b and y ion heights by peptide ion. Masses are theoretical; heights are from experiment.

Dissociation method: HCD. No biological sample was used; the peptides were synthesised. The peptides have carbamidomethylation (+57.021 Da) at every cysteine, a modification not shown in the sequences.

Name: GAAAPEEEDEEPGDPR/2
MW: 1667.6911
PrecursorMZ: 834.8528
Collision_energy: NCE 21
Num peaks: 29
129.0659 1 b2
175.1190 1 y1
200.1030 22 b3
271.1401 37 b4
272.1717 79 y2
368.1928 2 b5
387.1987 1 y3
444.2201 1 y4
497.2354 3 b6
541.2729 35 y5
626.2780 4 b7
670.3155 5 y6
699.7864 100 y12++
735.3050 22 y13++
755.3206 4 b8
770.8235 6 y14++
799.3581 3 y7
870.3476 2 b9
914.3850 4 y8
999.3901 4 b10
1043.4276 4 y9
1128.4327 21 b11
1172.4702 3 y10
1225.4855 1 b12
1282.5070 1 b13
1301.5128 2 y11
1397.5339 20 b14
1398.5656 52 y12
1469.6027 1 y13

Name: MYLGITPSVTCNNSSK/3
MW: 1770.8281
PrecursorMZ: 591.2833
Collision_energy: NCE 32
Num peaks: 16
147.1128 50 y1
234.1448 27 y2
295.1111 82 b2
408.1952 12 b3
435.2198 12 y4
465.2166 42 b4
547.2507 54 y10++
549.2627 42 y5
578.3007 25 b5
597.7746 13 y11++
679.3484 31 b6
709.2933 44 y6
810.3411 100 y7
909.4095 25 y8
996.4415 32 y9
1093.4943 46 y10

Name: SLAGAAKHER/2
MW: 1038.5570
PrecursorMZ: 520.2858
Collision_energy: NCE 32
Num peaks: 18
175.1190 18 y1
201.1234 46 b2
272.1605 6 b3
304.1616 7 y2
320.6799 3 y5++
329.1819 5 b4
356.1985 5 y6++
384.7092 34 y7++
400.2191 6 b5
420.2278 100 y8++
441.2205 22 y3
476.7698 18 y9++
569.3154 20 y4
640.3525 28 y5
711.3896 11 y6
768.4111 50 y7
839.4482 85 y8
865.4526 5 b9

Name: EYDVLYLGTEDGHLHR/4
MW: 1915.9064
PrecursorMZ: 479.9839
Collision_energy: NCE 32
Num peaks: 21
175.1190 30 y1
281.6641 5 y4++
293.1132 8 b2
310.1748 12 y5++
312.1779 32 y2
367.6883 11 y6++
408.1401 20 b3
425.2619 19 y3
432.2096 12 y7++
482.7334 20 y8++
507.2086 12 b4
511.2441 100 y9++
562.3209 13 y4
567.7861 31 y10++
619.3423 26 y5
620.2926 9 b5
649.3178 5 y11++
734.3693 29 y6
783.3560 7 b6
863.4119 14 y7
1021.4810 9 y9

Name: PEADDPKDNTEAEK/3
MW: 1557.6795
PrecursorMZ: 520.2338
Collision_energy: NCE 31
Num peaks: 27
147.1128 4 y1
227.1026 13 b2
276.1554 2 y2
298.1397 4 b3
347.1925 3 y3
377.1743 1 b7++
413.1667 5 b4
434.6878 1 b8++
467.7274 6 y8++
476.2351 1 y4
491.7093 1 b9++
516.2538 100 y9++
528.1936 45 b5
573.7673 1 y10++
577.2828 1 y5
606.7544 1 b11++
625.2464 1 b6
631.2808 1 y11++
642.2729 1 b12++
666.7993 7 y12++
691.3257 3 y6
706.7943 1 b13++
731.3206 6 y13++
806.3527 16 y7
868.3683 1 b8
934.4476 4 y8
1031.5004 1 y9

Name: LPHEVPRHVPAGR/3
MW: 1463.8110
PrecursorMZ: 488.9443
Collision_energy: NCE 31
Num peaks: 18
175.1190 6 y1
200.6188 3 y4++
211.1441 8 b2
232.1404 2 y2
303.1775 1 y3
318.6824 1 y6++
348.2030 3 b3
400.2303 18 y4
415.2376 1 b7++
445.2594 18 y8++
483.7670 1 b8++
494.7936 35 y9++
499.2987 2 y5
533.3013 2 b9++
559.3149 84 y10++
627.8444 100 y11++
636.3576 7 y6
676.3707 32 y12++

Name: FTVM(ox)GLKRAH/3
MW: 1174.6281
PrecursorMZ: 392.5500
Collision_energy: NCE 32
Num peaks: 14
156.0768 100 y1
227.1139 22 y2
249.1234 10 b2
256.1586 1 y4++
312.7007 4 y5++
341.2114 17 y6++
414.7291 65 y7++
464.2633 41 y8++
510.7866 2 b9++
511.3099 31 y4
514.7871 46 y9++
624.3940 10 y5
681.4155 86 y6
828.4509 30 y7

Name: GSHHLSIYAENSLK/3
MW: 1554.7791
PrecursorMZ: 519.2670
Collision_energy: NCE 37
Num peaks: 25
145.0608 3 b2
147.1128 25 y1
210.0929 3 b4++
260.1969 20 y2
266.6350 9 b5++
282.1197 28 b3
310.1510 44 b6++
347.2289 28 y3
366.6930 7 b7++
412.7111 2 y7++
419.1786 62 b4
448.2247 4 b8++
461.2718 40 y4
483.7432 3 b9++
532.2626 40 b5
590.3144 51 y5
619.2947 64 b6
661.3515 100 y6
732.3787 16 b7
824.4149 56 y7
895.4421 4 b8
937.4989 5 y8
966.4792 1 b9
1024.5310 3 y9
1095.5217 1 b10

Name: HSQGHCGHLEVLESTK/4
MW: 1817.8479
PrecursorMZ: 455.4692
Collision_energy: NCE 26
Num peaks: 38
147.1128 18 y1
225.0982 8 b2
248.1605 9 y2
274.1222 15 b5++
289.1632 10 y5++
301.1209 15 b8+++
335.1925 27 y3
338.6974 2 y6++
338.8156 10 b9+++
354.1375 1 b6++
381.8298 100 b10+++
382.6483 2 b7++
410.1783 8 b4
414.8526 36 b11+++
452.5473 4 b12+++
459.7608 5 y8++
464.2351 40 y4
470.5663 4 y12+++
495.5615 10 b13+++
507.7198 18 b9++
528.2902 2 y9++
547.2372 5 b5
556.8010 4 y10++
561.2703 19 y15+++
572.2411 87 b10++
577.3192 72 y5
621.7753 66 b11++
636.8163 28 y11++
676.3876 66 y6
678.3173 16 b12++
705.3457 1 y12++
707.2678 1 b6
733.8564 6 y13++
742.8386 12 b13++
764.2893 7 b7
786.3546 5 b14++
805.4302 30 y7
918.5142 6 y8

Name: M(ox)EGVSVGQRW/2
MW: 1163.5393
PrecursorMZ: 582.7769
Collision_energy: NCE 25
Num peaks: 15
205.0972 52 y1
277.0853 36 b2
334.1067 19 b3
361.1983 5 y2
433.1751 34 b4
480.7320 9 b9++
489.2568 5 y3
520.2072 6 b5
546.2783 52 y4
619.2756 4 b6
645.3467 19 y5
732.3787 100 y6
831.4471 15 y7
888.4686 57 y8
1017.5112 9 y9

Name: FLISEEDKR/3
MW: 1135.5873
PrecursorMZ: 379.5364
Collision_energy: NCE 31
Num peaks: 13
175.1190 20 y1
209.6241 3 y3++
261.1598 11 b2
303.2139 43 y2
338.6667 4 y5++
382.1827 43 y6++
418.2408 7 y3
438.7247 22 y7++
495.2667 4 y8++
547.2834 18 y4
676.3260 23 y5
763.3581 100 y6
876.4421 4 y7

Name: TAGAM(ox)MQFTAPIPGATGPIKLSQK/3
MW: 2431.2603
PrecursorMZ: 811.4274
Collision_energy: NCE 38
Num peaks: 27
147.1128 19 y1
173.0921 28 b2
230.1135 29 b3
275.1714 9 y2
301.1506 15 b4
362.2034 22 y3
435.7740 8 y8++
448.1860 8 b5
475.2875 22 y4
486.2979 4 y9++
521.8164 4 y10++
550.3271 5 y11++
579.2265 5 b6
598.8535 72 y12++
603.3824 32 y5
703.9219 4 y14++
707.2851 17 b7
813.5193 27 y7
854.3535 10 b8
870.5407 34 y8
955.4012 4 b9
971.5884 22 y9
1026.4384 11 b10
1042.6255 9 y10
1099.6470 23 y11
1196.6997 100 y12
1406.8365 15 y14

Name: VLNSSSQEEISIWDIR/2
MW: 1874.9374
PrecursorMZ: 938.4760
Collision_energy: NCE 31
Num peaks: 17
175.1190 15 y1
213.1598 28 b2
288.2030 100 y2
327.2027 19 b3
403.2299 17 y3
414.2347 4 b4
589.3093 40 y4
702.3933 14 y5
789.4254 81 y6
902.5094 40 y7
1031.5520 41 y8
1160.5946 48 y9
1288.6532 23 y10
1375.6852 36 y11
1462.7173 19 y12
1549.7493 14 y13
1663.7922 3 y14